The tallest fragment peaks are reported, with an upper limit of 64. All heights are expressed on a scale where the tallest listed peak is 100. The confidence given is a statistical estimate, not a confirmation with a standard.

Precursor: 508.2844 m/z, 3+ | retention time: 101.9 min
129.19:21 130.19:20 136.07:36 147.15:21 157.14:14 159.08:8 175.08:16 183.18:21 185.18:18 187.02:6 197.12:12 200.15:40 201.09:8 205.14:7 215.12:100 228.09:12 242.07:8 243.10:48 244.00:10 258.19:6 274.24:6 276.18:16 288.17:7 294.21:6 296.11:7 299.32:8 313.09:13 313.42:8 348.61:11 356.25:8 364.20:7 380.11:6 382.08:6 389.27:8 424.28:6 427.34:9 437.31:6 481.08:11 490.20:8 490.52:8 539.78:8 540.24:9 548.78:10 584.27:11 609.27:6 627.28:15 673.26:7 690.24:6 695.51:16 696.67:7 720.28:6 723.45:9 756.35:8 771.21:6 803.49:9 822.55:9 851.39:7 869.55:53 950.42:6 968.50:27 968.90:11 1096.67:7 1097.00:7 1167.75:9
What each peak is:
mz,ion
147.15,y1
276.18,y2
389.27,y3
490.20,y4
627.28,y5
756.35,y6
869.55,y7
968.50,y8
1096.67,y9
548.78,y9(2+)
1167.75,y10
584.27,y10(2+)
243.10,b2
356.25,b3
427.34,b4
129.19,y1-H2O
258.19,y2-H2O
609.27,y5-H2O
539.78,y9-H2O(2+)
215.12,a2
Best hit: LEIAQVLEHTLEK (99%)
PTMs: none; Elemental formula: C68H115N17O22; Residues the ladder does not order: L1-E2

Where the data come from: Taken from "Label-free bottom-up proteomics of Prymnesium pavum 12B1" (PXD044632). Taxon: Prymnesium parvum. Sample details: strain: 12B1; material: lyophilized cell pellet; extract: tryptic peptides (urea/SDS lysate). The protease used was trypsin. Acquired on Orbitrap Fusion with HCD. Low-resolution MS/MS; allow 0.5 m/z on fragment masses.